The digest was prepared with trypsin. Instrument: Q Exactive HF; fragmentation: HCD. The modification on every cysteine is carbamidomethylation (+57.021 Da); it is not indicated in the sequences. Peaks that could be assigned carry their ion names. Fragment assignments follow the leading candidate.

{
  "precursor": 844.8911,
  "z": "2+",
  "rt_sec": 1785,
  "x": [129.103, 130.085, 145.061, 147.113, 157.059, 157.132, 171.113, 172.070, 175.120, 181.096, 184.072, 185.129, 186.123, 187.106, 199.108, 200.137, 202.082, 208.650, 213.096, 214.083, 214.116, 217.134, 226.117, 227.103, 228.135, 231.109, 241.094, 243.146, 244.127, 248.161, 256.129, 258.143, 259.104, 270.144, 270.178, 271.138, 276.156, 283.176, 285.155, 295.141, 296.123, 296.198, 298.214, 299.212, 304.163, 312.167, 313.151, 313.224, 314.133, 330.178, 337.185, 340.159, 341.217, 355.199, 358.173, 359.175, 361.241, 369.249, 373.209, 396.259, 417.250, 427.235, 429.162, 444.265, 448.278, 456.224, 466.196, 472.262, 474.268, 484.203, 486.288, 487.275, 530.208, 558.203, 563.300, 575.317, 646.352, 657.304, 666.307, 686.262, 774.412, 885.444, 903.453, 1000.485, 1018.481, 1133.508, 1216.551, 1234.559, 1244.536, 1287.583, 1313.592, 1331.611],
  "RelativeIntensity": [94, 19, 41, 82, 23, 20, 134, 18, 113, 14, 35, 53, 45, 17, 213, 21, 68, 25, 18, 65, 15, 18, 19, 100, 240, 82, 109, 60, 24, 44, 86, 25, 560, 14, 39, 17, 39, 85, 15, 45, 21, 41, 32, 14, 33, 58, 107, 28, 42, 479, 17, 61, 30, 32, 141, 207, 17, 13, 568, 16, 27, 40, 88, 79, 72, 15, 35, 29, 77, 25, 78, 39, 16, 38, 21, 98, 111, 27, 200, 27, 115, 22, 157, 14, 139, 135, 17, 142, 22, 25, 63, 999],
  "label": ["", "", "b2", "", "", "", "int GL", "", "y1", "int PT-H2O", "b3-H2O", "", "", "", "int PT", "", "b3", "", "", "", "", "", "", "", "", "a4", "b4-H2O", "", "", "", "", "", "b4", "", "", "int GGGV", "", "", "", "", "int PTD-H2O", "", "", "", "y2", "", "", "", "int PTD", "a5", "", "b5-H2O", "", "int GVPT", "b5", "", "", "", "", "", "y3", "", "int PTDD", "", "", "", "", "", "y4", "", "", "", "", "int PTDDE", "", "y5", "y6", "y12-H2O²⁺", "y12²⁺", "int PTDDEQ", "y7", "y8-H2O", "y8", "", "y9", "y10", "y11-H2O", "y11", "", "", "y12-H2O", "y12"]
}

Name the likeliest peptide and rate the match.
SGGGVPTDDEQATGLER
Probability correct: 0.99
Alternative assignments: -

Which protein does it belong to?
Cytochrome c oxidase subunit 5B, mitochondrial (COX5B, A0ABI7XUB4), residues 33 to 49.